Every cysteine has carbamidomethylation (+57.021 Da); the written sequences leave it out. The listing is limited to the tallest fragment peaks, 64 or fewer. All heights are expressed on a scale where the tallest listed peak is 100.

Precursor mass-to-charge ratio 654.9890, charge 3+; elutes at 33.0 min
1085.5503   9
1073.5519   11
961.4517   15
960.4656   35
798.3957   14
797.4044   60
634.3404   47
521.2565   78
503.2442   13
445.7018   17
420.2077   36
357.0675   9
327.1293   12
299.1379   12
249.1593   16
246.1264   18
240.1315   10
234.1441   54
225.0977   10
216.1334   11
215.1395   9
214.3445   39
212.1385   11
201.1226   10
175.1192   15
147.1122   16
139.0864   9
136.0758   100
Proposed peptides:
- M[+15.9949]KENQKDIYYITGESK, firm, 99%
Modifications: oxidation on M1
Calculated monoisotopic mass: 1961.9404 Da
Error: +2.4 ppm
Bond coverage: 8 of 15
Protein's organism: Dreissena polymorpha
Peaks accounted for:
1085.5503   9 = n/a
1073.5519   11 = y9+
961.4517   15 = n/a
960.4656   35 = y8+
798.3957   14 = n/a
797.4044   60 = y7+
634.3404   47 = y6+
521.2565   78 = y5+
503.2442   13 = y5-H2O+
445.7018   17 = b7++
420.2077   36 = y4+
357.0675   9 = n/a
327.1293   12 = n/a
299.1379   12 = n/a
249.1593   16 = n/a
246.1264   18 = n/a
240.1315   10 = n/a
234.1441   54 = y2+
225.0977   10 = n/a
216.1334   11 = y2-H2O+
215.1395   9 = int IT
214.3445   39 = n/a
212.1385   11 = b2-CH4SO+
201.1226   10 = n/a
175.1192   15 = n/a
147.1122   16 = y1+
139.0864   9 = n/a
136.0758   100 = immonium Y

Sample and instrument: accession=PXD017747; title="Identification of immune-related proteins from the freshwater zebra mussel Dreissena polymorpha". Species: Dreissena polymorpha. The enzyme used for digestion was trypsin. Instrument used: Q Exactive HF.